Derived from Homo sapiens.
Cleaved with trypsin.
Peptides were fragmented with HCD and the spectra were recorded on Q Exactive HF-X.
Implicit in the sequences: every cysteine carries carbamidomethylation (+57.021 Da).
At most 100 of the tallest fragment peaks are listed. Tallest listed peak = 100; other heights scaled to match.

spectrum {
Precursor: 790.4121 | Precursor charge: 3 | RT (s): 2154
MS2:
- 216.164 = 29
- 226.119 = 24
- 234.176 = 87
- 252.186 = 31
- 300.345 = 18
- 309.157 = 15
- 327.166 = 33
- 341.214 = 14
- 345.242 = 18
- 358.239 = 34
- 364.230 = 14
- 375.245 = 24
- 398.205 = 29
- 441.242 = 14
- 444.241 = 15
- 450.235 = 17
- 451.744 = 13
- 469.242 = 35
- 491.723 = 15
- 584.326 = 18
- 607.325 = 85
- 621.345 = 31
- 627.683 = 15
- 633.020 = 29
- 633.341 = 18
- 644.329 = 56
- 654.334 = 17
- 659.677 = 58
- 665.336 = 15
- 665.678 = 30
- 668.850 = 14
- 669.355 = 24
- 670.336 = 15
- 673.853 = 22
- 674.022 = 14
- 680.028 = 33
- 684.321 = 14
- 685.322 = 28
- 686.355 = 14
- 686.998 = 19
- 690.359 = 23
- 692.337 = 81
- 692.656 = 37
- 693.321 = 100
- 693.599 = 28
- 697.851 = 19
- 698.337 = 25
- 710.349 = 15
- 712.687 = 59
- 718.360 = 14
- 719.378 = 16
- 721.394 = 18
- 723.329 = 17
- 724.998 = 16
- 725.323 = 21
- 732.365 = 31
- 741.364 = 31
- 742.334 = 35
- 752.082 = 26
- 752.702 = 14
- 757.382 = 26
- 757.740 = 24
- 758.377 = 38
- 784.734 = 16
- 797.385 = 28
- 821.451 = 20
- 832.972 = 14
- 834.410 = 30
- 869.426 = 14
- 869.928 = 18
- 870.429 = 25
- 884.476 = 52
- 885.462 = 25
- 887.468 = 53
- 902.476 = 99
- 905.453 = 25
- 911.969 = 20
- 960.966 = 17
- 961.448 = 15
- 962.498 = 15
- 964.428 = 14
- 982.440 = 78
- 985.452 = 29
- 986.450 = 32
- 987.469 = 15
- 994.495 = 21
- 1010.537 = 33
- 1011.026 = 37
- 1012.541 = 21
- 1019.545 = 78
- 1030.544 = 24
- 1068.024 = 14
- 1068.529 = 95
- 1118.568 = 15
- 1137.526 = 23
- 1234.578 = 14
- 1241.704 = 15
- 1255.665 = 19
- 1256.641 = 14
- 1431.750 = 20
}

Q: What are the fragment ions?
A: y2 +TK(+4.03) 252.186, y5 +PEE 607.325, y8 +PPT(+79.97) 982.440, y8^2 491.723, y11^2 +PQK(+4.03) 670.336, y13^2 +SS 757.382, y15^2 +GP 834.410, y16^2 +A 869.928, y17^2 +A 905.453, y20^2 +PTQ 1068.529, y20^3 712.687, b2 +TK(+4.03) 234.176, b11 1030.544, b13 +PQ 1255.665, y6-H3PO4 690.359, y8-H3PO4 884.476, y8-H2O 964.428, y11-H3PO4 1241.704, y11-H3PO4^2 621.345, y14-NH3^2 797.385, y18-NH3^2 960.966, y20-H3PO4^2 1019.545, b2-H2O 216.164, b11-H2O 1012.541, b17-H3PO4^2 832.972, b20-H3PO4^2 1010.537, precursor-H3PO4^3 757.740, precursor-NH3^3 784.734, AGP internal 226.119, PTQ-H2O internal 309.157, PTQ internal 327.166, PQK(+4.03) internal 358.239, PTQA internal 398.205, PTQAA internal 469.242, y16^2 13C 870.429

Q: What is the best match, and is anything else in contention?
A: TK(+4.03)PTQAAGPSSPQK(+4.03)PPT(+79.97)PEETK(+4.03)
P(correct): 99%
Competing matches: n/a